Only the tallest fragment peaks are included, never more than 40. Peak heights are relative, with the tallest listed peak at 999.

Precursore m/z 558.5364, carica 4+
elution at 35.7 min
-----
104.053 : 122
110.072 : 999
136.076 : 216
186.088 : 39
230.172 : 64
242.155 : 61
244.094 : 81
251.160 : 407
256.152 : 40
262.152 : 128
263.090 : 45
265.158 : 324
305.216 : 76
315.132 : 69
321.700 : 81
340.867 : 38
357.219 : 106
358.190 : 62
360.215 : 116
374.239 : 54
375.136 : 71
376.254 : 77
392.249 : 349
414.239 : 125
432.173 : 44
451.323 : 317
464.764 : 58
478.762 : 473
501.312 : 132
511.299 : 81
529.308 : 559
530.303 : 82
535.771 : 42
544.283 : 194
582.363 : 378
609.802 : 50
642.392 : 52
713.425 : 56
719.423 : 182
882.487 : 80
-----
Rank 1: [TMTpro]-SHLANEMMMYHMK[TMTpro] (0.99)
Mods: a TMTpro tag on the N-terminus and a TMTpro tag on K13
Precursor mass error: +6.6 ppm
Explained intensity: 84%
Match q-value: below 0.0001
Observed mass: 2230.116 Da
Order not shown by the fragments: none
Assignments: 110.072 immonium H, 529.308 b2, 478.762 b6++, 582.363 y2, 392.249 b1, 265.158 b2++, 451.323 y1, 136.076 immonium Y, 544.283 b7++, 719.423 y3, 501.312 a2, 414.239 b5++, 104.053 immonium M, 360.215 y3++, 357.219 b4++, 321.700 b3++, 511.299 b2-H2O, 244.094 int. NE, 882.487 y4, 305.216 tag ion, 375.136 int. NEM, 315.132 int. ANE, 713.425 b4, 642.392 b3, 609.802 b8++, 263.090 int. MM, 432.173 int. MYH, 535.771 b7-NH3++, 256.152 b2-H2O++, 186.088 int. AN

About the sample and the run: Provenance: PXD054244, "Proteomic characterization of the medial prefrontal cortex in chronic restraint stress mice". Source organism: Mus musculus. Recorded for this sample: material: medial prefrontal cortex. Enzymatic digestion was performed using trypsin. The measurements were made on Orbitrap Fusion Lumos.